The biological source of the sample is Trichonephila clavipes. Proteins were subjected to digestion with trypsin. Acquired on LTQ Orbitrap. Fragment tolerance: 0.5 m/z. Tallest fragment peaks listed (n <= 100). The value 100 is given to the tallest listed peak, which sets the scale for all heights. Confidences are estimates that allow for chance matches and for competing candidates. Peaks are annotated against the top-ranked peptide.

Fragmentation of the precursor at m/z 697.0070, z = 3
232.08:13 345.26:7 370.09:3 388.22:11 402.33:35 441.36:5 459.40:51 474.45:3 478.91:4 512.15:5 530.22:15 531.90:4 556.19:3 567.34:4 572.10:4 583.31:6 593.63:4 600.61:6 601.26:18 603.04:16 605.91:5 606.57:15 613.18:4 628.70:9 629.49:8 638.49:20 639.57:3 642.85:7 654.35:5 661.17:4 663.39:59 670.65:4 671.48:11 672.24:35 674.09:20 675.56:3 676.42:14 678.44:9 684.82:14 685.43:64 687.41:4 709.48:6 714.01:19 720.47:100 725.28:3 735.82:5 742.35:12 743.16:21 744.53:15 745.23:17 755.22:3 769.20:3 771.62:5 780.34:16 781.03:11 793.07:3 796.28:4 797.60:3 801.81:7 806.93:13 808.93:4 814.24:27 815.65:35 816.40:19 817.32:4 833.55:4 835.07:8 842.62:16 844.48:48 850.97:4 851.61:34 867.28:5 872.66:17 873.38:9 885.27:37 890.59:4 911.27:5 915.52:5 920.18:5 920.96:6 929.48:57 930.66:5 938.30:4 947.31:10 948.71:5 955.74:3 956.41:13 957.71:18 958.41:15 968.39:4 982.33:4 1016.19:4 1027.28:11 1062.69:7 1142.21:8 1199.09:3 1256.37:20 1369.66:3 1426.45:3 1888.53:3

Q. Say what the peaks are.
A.
m/z 232.08: y2 +GR
m/z 603.04: y12^2+
m/z 402.33: y12^3+
m/z 638.49: y13^2+ +A
m/z 674.09: y14^2+ +A
m/z 709.48: y15^2+ +A
m/z 780.34: y17^2+ +AA
m/z 815.65: y18^2+ +A
m/z 851.61: y19^2+ +A
m/z 915.52: y21^2+ +GA
m/z 388.22: b5
m/z 459.40: b6 +A
m/z 530.22: b7 +A
m/z 601.26: b8 +A
m/z 672.24: b9 +A
m/z 743.16: b10 +A
m/z 814.24: b11 +A
m/z 885.27: b12 +A
m/z 929.48: b22^2+
m/z 957.71: b23^2+ +G
m/z 735.82: y16-H2O^2+
m/z 806.93: y18-H2O^2+
m/z 842.62: y19-H2O^2+
m/z 370.09: b5-H2O
m/z 512.15: b7-H2O
m/z 583.31: b8-H2O
m/z 654.35: b9-H2O
m/z 725.28: b10-H2O
m/z 796.28: b11-H2O
m/z 867.28: b12-H2O
m/z 982.33: b13-H2O
m/z 745.23: y16^2+ or y7-NH3

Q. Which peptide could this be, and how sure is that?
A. GDSGAAAAAAAADGGRGGYGRPGR 99%